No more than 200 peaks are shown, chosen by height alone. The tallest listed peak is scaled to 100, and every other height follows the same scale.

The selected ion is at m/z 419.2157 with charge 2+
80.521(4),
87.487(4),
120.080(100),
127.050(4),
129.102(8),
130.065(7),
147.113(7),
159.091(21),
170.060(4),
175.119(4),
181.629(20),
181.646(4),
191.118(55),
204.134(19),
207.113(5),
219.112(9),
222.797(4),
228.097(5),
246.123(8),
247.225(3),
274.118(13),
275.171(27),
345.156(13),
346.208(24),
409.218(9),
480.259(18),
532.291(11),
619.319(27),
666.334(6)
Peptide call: AFSWAAGK
Probability: 0.99
Other candidates: none
Modifications: none; Chemical formula: C40H56N10O10; Mass error: -1.5 ppm; Bond coverage: 6 of 7; Precursor neutral mass: 836.417 Da; Specificity: one end was not made by the enzyme; Stretches of unproven order: A1-F2
Fragment assignments: 147.113 y(1)+, 204.134 y(2)+, 275.171 y(3)+, 346.208 y(4)+, 532.291 y(5)+, 619.319 y(6)+, 219.112 b(2)+, 129.102 y(1)-H2O+, 191.118 a(2)+, 246.123 int SW-CO, 274.118 int SW, 345.156 int SWA, 120.080 F immonium, 159.091 W immonium

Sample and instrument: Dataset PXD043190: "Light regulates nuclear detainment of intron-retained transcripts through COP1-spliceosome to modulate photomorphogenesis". Species: Arabidopsis thaliana. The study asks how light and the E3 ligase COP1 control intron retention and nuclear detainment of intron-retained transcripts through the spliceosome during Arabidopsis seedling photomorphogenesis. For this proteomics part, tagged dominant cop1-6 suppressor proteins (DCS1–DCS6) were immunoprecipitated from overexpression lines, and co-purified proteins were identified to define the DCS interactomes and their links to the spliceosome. Recorded for this sample: genotype: DCS2 overexpression (YFP tag); treatment: immunoprecipitation bait DCS2 (YFP tag). Protease used: trypsin. Which instrument and fragmentation? Orbitrap Fusion and HCD.